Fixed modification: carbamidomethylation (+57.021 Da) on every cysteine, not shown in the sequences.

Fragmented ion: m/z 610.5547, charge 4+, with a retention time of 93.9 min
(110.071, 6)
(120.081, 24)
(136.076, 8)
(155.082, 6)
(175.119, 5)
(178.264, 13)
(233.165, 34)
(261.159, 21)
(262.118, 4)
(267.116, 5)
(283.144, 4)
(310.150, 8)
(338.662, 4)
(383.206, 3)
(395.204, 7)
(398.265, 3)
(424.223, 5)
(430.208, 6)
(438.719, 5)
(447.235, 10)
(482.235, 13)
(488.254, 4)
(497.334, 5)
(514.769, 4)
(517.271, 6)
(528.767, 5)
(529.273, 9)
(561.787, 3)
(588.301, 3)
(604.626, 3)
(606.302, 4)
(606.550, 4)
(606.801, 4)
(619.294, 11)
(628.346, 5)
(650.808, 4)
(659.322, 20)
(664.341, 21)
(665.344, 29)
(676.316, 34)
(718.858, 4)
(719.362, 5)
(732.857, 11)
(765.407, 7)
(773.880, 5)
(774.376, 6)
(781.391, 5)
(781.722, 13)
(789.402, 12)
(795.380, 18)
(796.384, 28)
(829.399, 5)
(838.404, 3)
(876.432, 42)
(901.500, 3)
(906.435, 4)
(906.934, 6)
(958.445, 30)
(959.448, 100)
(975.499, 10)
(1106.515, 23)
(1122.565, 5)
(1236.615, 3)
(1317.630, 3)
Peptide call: PGFQVVHQYFNFVSLGHSGYR
P(correct): 0.99
Also possible: none found
Modified residues: none
Elemental formula: C115H159N31O29
Theoretical neutral mass: 2438.1920 Da
Mass error: -0.9 ppm
Matched intensity: 49%
Bonds covered: 18 of 20
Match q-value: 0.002
Measured neutral mass: 2438.190 Da
Order not shown by the fragments: F3-Q4, G19-Y20
Marked peaks: [(175.119, "y1"), (395.204, "y3"), (482.235, "y4"), (619.294, "y5"), (310.150, "y5^2"), (676.316, "y6"), (338.662, "y6^2"), (789.402, "y7"), (876.432, "y8"), (438.719, "y8^2"), (975.499, "y9"), (488.254, "y9^2"), (1122.565, "y10"), (561.787, "y10^2"), (1236.615, "y11"), (773.880, "y13^2"), (906.435, "y15^2"), (604.626, "y15^3"), (781.391, "y20^3"), (155.082, "b2"), (430.208, "b4"), (529.273, "b5"), (628.346, "b6"), (765.407, "b7"), (383.206, "b7^2"), (447.235, "b8^2"), (528.767, "b9^2"), (1317.630, "b11"), (659.322, "b11^2"), (732.857, "b12^2"), (829.399, "y14-NH3^2"), (650.808, "b11-NH3^2"), (606.302, "parent-NH3^4"), (262.118, "internal FN"), (110.071, "immonium H"), (120.081, "immonium F"), (136.076, "immonium Y"), (606.550, "parent-NH3^4 isotope"), (606.801, "parent-NH3^4 2nd isotope"), (774.376, "y13^2 isotope"), (781.722, "y20^3 isotope"), (906.934, "y15^2 isotope")]

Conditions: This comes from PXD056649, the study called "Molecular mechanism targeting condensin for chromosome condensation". The sample was obtained from Saccharomyces cerevisiae. Sample details: material: recombinant full-length Sgo1 with condensin holo-complex; treatment: BS3 crosslinking; extract: gel band, GluC then trypsin digest. Proteins were subjected to digestion with trypsin. The mass spectrometer used for acquisition was Orbitrap Fusion Lumos.